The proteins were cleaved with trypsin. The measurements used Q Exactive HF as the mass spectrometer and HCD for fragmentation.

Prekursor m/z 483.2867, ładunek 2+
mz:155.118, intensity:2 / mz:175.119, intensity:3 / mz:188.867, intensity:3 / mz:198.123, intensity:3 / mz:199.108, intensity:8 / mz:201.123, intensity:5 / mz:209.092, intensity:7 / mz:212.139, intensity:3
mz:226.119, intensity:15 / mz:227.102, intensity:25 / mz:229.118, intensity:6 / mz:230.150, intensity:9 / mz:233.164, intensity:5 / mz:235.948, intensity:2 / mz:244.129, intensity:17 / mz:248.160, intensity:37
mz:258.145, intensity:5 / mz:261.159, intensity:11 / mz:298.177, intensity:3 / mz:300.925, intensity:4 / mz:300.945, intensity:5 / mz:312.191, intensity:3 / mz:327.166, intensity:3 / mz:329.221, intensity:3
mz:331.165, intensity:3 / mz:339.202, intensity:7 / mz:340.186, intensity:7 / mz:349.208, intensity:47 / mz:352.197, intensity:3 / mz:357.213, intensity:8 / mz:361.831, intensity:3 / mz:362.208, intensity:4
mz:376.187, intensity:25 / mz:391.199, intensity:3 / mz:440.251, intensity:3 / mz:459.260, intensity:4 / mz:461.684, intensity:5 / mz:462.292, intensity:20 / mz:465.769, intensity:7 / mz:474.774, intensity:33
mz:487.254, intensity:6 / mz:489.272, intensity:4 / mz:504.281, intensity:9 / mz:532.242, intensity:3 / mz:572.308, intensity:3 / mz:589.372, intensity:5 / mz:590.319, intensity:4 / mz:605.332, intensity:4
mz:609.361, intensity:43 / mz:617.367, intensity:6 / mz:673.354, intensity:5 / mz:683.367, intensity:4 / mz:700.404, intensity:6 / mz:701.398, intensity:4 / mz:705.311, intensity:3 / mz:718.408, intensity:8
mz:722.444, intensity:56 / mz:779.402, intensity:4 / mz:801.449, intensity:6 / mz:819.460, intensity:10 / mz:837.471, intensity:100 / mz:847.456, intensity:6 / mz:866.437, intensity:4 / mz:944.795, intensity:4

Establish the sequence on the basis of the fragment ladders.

The precursor at m/z 483.2867 with charge 2+ has a neutral mass of 964.559 Da.

y fragments, read from the C-terminus, starting with one water and one proton (19.018):
y2 248.160: +229.142 = a mass that would fit K + T
y3 349.208: +101.048 = T
y4 462.292: +113.084 = L/I
y5 609.361: +147.069 = F
y6 722.444: +113.083 = L/I
y7 837.471: +115.027 = D
What is left from the last y ion to MH+: 128.10 = K

With a proton (1.007) as the starting point, the b ladder from the N-terminus reads:
b2 244.129: +243.122 = a mass that would fit D + K, or R + S
b3 357.213: +113.084 = L/I
b4 504.281: +147.068 = F
b5 617.367: +113.086 = L/I
b6 718.408: +101.041 = T
b7 819.460: +101.052 = T
Going from the last b ion to the whole peptide (MH+ minus water): 128.10 = K

The peptide in the match is KDIFITTK, at 964.559 Da by calculation. The steps do not tell L from I, so the letters chosen there are not shown by the ladders.

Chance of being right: 99%
Assigned peaks: y(2) = 248.160, y(3) = 349.208, y(4) = 462.292, y(5) = 609.361, y(6) = 722.444, y(7) = 837.471, b(2) = 244.129, b(3) = 357.213, b(4) = 504.281, b(5) = 617.367, b(6) = 718.408, b(7) = 819.460, y(2)-H2O = 230.150, b(2)-H2O = 226.119, b(2)-NH3 = 227.102, b(3)-H2O = 339.202, b(3)-NH3 = 340.186, b(4)-NH3 = 487.254, b(6)-H2O = 700.404, b(7)-H2O = 801.449, a(3) = 329.221, a(5) = 589.372, precursor-NH3 2+ = 474.774, int DI-CO = 201.123, int DI = 229.118, int IF-CO = 233.164, int IF = 261.159, int FIT = 362.208, int DIF = 376.187, int DIFI = 489.272